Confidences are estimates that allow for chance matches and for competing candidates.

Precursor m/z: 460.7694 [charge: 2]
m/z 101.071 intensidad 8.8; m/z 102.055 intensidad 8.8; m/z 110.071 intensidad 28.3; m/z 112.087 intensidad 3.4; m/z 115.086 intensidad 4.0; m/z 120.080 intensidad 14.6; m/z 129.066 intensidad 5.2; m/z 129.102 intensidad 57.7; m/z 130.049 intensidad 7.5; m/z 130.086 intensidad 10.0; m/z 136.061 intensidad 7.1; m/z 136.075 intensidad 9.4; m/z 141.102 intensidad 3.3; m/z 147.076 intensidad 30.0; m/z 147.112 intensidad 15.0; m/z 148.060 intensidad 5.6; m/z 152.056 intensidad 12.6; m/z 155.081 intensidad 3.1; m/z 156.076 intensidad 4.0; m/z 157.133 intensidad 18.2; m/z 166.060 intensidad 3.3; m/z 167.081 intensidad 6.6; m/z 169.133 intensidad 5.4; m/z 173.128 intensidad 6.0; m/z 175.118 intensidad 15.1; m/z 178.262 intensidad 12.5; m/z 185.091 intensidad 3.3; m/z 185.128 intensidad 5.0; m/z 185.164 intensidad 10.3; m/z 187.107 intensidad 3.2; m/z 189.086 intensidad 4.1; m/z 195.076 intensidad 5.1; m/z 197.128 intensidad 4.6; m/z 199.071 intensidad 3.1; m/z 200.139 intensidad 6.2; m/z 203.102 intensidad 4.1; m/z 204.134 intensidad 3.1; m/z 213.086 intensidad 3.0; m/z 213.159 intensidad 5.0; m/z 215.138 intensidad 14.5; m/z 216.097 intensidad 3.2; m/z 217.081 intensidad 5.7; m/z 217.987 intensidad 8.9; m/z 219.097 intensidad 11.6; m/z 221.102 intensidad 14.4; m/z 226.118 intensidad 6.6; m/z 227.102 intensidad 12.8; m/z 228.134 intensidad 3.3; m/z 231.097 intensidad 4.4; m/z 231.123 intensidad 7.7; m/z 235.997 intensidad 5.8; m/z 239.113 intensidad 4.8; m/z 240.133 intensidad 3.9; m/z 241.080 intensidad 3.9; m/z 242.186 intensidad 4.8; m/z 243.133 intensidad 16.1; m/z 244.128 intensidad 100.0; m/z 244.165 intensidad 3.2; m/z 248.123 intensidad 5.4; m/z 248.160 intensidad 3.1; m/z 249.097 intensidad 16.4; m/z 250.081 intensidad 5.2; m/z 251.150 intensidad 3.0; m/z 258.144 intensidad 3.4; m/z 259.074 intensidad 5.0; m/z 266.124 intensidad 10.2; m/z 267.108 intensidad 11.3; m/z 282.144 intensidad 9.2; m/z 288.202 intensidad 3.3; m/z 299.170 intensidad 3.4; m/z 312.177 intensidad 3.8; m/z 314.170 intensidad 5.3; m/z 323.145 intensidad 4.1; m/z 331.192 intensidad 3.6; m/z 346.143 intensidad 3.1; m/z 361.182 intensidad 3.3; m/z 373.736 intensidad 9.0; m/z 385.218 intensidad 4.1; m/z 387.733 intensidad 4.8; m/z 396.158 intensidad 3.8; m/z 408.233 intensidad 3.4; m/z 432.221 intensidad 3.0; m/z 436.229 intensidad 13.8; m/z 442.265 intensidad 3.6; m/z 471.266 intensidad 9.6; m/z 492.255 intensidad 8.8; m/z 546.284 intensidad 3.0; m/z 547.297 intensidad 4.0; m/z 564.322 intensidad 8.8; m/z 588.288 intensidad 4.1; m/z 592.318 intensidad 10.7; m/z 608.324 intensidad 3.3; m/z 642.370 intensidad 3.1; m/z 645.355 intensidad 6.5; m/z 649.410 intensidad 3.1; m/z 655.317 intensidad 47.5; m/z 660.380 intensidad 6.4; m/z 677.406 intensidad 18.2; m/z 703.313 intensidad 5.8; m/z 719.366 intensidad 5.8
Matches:
1. KDLKNFR (very likely)
Modified residues: none | Formula: C41H69N13O11 | Calculated mass: 919.5240 Da | Explained intensity: 23% | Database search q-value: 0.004 | Organism: Homo sapiens | Observed mass: 919.524 Da | Order taken from the database: K1-D2, N5-F6
Peak identities: {"112.09": "imm. R-NH3", "120.08": "imm. F", "175.12": "y1", "226.12": "b2-H2O", "227.10": "b2-NH3", "244.13": "b2", "436.23": "y3", "547.30": "y4-NH3", "564.32": "y4", "660.38": "y5-NH3", "677.41": "y5"}

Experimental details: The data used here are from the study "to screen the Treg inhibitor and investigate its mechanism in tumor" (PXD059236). Sample organism: Homo sapiens. The sample: strain: HEK293T expressing RUNX1-Clu-Myc; genotype: overexpression of RUNX1-Clu-Myc; treatment: MG132 then Lanatoside C; dose: MG132 5 µM; time: MG132 1 h, then Lanatoside C 6 h. Proteins were subjected to digestion with trypsin. Acquisition details: instrument Orbitrap Fusion Lumos, fragmentation HCD.